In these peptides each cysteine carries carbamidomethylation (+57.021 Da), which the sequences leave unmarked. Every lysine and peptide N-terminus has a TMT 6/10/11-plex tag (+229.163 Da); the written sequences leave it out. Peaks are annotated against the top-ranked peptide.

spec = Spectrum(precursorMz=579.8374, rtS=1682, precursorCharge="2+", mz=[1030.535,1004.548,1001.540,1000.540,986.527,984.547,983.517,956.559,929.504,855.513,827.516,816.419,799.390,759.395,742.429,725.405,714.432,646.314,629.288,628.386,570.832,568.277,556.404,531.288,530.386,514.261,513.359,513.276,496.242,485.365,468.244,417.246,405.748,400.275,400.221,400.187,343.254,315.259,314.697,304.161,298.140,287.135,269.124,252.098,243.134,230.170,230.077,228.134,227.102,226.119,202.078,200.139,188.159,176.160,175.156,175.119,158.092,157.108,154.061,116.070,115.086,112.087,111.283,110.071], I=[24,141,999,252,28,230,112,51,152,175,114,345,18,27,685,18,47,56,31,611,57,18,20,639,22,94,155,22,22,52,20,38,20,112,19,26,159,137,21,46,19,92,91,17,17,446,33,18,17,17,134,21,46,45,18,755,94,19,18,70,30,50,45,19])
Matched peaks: y(1) +R at 175.119, y(2) +E at 304.161, y(3) +I at 417.246, y(4) +N at 531.288, y(5) +D at 646.314, y(6) +L at 759.395, y(7) +G at 816.419, b(1) +L at 343.254, b(2) +G at 400.275, b(3) +L at 513.359, b(4) +D at 628.386, b(5) +N at 742.429, b(6) +I at 855.513, b(7) +E at 984.547, y(1)-H2O at 157.108, y(1)-NH3 at 158.092, y(2)-NH3 at 287.135, y(3)-NH3 at 400.221, y(4)-H2O at 513.276, y(4)-NH3 at 514.261, y(5)-NH3 at 629.288, y(7)-NH3 at 799.390, b(5)-NH3 at 725.405, a(1) at 315.259, a(3) at 485.365, a(5) at 714.432, a(6) at 827.516, a(7) at 956.559, precursor-H2O 2+ at 570.832, int(NI-CO) at 200.139, int(NI) at 228.134, int(DN) at 230.077, int(IE) at 243.134, imm R-NH3 at 112.087, whole tag at 230.170
Candidate: LGLDNIER (confidence 0.99)
Modified residues: only the fixed ones; Monoisotopic mass: 1157.6607 Da; Cleavages seen: 7 of 7; Stretches of unproven order: none

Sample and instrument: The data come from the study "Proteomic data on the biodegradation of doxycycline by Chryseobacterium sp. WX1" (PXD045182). The origin of the sample is Chryseobacterium sp. P567. Experimental condition: strain: WX1; material: cells; time: 24 h; medium: doxycycline degradation medium. For digestion, trypsin was used. Instrument: Orbitrap Exploris 480; fragmentation: HCD.